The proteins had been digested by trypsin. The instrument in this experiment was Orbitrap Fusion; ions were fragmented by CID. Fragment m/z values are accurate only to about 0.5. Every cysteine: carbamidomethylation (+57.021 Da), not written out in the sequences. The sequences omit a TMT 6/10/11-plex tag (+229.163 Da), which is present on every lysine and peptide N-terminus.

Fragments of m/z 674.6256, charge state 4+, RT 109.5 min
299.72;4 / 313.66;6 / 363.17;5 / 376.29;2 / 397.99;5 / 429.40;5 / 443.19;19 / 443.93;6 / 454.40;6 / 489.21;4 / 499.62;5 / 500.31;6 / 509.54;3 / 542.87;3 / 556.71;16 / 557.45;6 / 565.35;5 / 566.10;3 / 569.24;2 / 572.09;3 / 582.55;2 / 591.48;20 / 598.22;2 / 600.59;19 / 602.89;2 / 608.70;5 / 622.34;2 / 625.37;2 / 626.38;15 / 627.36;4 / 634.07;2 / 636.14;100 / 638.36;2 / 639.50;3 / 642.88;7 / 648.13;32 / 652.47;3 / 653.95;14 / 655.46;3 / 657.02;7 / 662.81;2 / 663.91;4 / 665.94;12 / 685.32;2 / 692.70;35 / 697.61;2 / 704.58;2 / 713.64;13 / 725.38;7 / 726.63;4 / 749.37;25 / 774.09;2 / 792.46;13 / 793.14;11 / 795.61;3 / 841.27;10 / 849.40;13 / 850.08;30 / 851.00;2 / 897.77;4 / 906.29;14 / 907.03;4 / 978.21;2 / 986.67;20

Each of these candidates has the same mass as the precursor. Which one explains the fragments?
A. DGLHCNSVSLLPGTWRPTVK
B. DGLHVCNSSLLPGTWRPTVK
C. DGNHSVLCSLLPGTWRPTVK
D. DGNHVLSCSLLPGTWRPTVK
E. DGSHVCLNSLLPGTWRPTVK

Candidate E.

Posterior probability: 0.99
Identified fragments:
376.29 y1
636.14 y9++
692.70 y10++
749.37 y11++
792.46 y12++
849.40 y13++
906.29 y14++
489.21 b3
626.38 b4
725.38 b5
443.19 b6++
556.71 b8++
600.59 b9++
713.64 b11++
655.46 y4-H2O
648.13 b10-H2O++
841.27 b14++ or y13-NH3++
627.36 b4 iso1